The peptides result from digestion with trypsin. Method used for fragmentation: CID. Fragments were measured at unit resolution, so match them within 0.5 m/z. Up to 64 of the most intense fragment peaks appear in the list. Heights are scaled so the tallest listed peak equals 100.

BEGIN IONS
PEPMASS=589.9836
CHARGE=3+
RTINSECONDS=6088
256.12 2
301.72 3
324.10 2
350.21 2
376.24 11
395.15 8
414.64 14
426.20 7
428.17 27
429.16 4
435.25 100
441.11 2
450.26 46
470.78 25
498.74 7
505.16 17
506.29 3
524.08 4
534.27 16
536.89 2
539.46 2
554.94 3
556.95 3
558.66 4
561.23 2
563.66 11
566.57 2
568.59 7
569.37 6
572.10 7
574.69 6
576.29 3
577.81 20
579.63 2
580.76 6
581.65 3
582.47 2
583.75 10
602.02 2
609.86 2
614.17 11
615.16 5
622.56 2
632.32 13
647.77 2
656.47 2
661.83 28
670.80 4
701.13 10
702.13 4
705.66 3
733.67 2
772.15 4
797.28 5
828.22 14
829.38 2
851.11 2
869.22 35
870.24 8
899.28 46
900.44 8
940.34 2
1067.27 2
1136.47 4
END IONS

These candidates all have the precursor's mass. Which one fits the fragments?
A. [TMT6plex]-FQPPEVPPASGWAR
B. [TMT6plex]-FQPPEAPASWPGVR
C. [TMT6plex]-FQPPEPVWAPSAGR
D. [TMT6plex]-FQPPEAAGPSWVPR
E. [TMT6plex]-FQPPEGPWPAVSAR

Best fit: B

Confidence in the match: firm, 99%
Ion assignments:
428.17	y4
614.17	y5
701.13	y6
772.15	y7
869.22	y8
435.25	y8²⁺
940.34	y9
470.78	y9²⁺
583.75	y11²⁺
632.32	y12²⁺
505.16	b2
828.22	b5
414.64	b5²⁺
899.28	b6
450.26	b6²⁺
498.74	b7²⁺
1067.27	b8
534.27	b8²⁺
577.81	b9²⁺
670.80	b10²⁺
797.28	b13²⁺
1136.47	b9-H2O
661.83	b10-H2O²⁺
429.16	y4 isotope
506.29	b2 isotope
615.16	y5 isotope
702.13	y6 isotope
829.38	b5 isotope
870.24	y8 isotope
900.44	b6 isotope